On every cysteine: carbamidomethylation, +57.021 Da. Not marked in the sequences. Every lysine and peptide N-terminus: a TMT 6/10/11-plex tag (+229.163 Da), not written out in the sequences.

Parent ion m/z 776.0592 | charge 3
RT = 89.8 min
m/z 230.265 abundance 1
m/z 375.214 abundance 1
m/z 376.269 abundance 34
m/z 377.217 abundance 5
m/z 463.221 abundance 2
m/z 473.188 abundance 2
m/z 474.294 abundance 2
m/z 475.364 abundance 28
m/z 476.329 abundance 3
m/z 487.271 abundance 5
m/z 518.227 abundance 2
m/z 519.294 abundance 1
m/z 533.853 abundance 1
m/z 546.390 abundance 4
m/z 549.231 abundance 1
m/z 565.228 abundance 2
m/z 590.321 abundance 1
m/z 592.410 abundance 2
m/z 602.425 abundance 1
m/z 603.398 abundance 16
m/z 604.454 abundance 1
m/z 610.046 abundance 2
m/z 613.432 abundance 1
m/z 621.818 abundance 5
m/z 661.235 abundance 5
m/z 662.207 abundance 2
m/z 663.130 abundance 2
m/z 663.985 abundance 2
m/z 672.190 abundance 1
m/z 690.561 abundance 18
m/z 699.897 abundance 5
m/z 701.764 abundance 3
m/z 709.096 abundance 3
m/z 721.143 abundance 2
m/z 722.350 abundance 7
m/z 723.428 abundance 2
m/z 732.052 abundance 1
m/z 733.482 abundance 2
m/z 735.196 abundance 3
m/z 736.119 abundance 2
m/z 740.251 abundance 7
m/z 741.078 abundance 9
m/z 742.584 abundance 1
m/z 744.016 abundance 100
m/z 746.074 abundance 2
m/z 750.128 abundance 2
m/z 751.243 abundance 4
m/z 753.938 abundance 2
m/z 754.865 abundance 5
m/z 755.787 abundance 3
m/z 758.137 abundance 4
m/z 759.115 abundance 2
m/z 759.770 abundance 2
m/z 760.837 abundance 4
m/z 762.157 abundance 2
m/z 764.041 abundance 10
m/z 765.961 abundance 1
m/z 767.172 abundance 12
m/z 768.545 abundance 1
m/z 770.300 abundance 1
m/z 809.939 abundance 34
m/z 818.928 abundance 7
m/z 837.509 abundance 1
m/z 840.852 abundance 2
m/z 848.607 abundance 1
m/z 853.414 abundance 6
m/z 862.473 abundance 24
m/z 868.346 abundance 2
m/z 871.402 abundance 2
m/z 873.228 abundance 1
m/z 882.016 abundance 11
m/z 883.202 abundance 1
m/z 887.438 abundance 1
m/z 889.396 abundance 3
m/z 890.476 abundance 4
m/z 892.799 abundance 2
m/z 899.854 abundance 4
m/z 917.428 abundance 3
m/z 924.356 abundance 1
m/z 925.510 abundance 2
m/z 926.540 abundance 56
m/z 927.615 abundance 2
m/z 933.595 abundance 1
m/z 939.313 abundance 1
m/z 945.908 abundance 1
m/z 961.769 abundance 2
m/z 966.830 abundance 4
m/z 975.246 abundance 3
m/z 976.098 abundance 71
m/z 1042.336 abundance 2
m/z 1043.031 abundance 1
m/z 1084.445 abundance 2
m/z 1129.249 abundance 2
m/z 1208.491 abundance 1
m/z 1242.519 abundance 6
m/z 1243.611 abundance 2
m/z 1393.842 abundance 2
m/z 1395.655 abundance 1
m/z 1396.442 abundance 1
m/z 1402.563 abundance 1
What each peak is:
| m/z | ion |
|---|---|
| 376.269 | y1 |
| 546.390 | y3 |
| 603.398 | y4 |
| 837.509 | y6 |
| 487.271 | b2 |
| 871.402 | b6 |
| 590.321 | y9-H2O++ |
| 853.414 | b6-H2O |
Peptide: QEPGTEEEICSFSGAVK (confidence 0.90)
Modified residues: only the fixed ones | Monoisotopic mass: 2325.1564 Da | Precursor mass error: -0.3 ppm | Backbone bonds with an ion: 6 of 16 | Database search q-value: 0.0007 | Precursor neutral mass: 2325.156 Da

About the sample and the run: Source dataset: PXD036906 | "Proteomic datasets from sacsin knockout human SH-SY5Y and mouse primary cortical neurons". Sample species: Mus musculus. The study asks how loss of sacsin, the protein mutated in the inherited cerebellar ataxia ARSACS, causes cellular deficits. Sacsin knockout and wild type human SH-SY5Y cells and mouse primary cortical neurons were profiled by proteome, phosphoproteome, kinome and surfaceome analyses. The single run here is a TMT-multiplexed primary neuron proteome search result that combines both genotypes. Peptides were produced with trypsin as the protease. Fragment ions were generated by CID.